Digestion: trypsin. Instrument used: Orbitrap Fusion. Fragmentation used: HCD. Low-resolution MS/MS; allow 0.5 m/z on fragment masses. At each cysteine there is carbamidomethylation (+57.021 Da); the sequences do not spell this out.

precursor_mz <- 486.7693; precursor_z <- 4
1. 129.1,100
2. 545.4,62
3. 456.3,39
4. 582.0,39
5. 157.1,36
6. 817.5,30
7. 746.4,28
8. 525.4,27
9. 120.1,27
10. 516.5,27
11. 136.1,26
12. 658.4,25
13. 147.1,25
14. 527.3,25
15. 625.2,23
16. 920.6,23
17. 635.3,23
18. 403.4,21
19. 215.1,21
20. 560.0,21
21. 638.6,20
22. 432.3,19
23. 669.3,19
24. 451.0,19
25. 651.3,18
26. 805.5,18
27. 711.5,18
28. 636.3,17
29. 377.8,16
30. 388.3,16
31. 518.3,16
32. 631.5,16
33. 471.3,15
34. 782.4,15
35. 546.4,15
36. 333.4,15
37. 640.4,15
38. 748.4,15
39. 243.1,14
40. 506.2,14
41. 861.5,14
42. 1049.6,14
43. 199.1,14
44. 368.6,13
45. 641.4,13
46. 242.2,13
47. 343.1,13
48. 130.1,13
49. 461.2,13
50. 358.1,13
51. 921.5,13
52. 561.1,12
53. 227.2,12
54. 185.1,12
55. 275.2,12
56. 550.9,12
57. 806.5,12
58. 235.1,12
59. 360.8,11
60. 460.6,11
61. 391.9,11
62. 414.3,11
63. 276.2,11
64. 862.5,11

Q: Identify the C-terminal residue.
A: Lysine (K)

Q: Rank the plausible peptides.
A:
- AGERGPTLLEDFILREK, 99%

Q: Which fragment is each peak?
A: 147.1 = y1 +K, 276.2 = y2 +E, 432.3 = y3 +R, 545.4 = y4 +L, 658.4 = y5 +I, 805.5 = y6 +F, 403.4 = y6 2+, 920.6 = y7 +D, 1049.6 = y8 +E, 525.4 = y8 2+, 582.0 = y9 2+ +L, 638.6 = y10 2+ +L, 129.1 = b2 +AG, 471.3 = b5 +ERG, 669.3 = b7 +PT, 782.4 = b8 +L, 391.9 = b8 2+, 640.4 = y5-H2O, 651.3 = b7-H2O, 414.3 = b4 or y3-H2O, 120.1 = immonium F, 546.4 = y4 iso1, 806.5 = y6 iso1, 921.5 = y7 iso1